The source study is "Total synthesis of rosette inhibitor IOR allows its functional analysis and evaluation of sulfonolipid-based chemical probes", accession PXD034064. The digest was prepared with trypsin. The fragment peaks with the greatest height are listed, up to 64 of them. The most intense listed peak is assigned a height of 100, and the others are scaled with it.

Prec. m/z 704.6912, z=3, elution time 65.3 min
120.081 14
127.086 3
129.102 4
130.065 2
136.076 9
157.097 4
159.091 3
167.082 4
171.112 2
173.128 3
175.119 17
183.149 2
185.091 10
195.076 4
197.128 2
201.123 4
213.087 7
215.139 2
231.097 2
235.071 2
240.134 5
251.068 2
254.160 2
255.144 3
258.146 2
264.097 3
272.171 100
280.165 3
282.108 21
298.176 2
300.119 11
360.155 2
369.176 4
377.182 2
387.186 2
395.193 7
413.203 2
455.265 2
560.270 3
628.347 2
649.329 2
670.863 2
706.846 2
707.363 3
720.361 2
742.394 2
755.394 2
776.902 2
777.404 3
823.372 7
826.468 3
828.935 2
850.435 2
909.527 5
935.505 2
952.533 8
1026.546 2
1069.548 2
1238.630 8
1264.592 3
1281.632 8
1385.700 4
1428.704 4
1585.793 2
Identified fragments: y1+ +R at 175.119, y2+ +P at 272.171, y10++ at 670.863, y12++ +PD at 776.902, y13++ +F at 850.435, b2+ +DP at 213.087, b3+ +S at 300.119, b4+ +L at 413.203, b5+ +F at 560.270, y2-H2O+ at 254.160, y2-NH3+ at 255.144, b2-H2O+ at 195.076, b3-H2O+ at 282.108, b4-H2O+ at 395.193, a2+ at 185.091, int SL-CO at 173.128, int SL at 201.123, int PSL-H2O at 280.165, int PSL at 298.176, int FPD at 360.155, immonium F at 120.081, y12++ isotope at 777.404
Peptide: DPSLFPDFIHTQK(carb)RDPR - 30%
Measured neutral mass: 2111.052 Da